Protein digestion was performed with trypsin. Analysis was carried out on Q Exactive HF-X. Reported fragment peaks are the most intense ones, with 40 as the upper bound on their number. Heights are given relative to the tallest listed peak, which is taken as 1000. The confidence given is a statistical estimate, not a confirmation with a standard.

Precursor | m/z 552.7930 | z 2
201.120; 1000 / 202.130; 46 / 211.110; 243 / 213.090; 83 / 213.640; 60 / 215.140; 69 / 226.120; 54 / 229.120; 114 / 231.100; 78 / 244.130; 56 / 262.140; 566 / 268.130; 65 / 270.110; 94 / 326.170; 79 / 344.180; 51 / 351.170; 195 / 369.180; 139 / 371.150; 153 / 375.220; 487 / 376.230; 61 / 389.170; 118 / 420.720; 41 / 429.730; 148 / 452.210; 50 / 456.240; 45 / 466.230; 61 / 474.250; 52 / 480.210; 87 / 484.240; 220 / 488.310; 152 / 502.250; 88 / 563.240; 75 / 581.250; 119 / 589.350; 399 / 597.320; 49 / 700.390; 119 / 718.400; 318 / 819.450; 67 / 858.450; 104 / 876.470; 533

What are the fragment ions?
- 262.140: y2
- 375.220: y3
- 488.310: y4
- 589.350: y5
- 718.400: y6
- 819.450: y7
- 876.470: y8
- 229.120: b2
- 244.130: y2-H2O
- 700.390: y6-H2O
- 858.450: y8-H2O
- 429.730: y8-H2O²⁺
- 211.110: b2-H2O
- 268.130: b3-H2O
- 369.180: b4-H2O
- 201.120: a2
- 215.140: internal TI
- 231.100: internal TE
- 326.170: internal ETI-H2O
- 344.180: internal ETI
- 389.170: internal GTET

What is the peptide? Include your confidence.
EVGTETIIDK [0.99]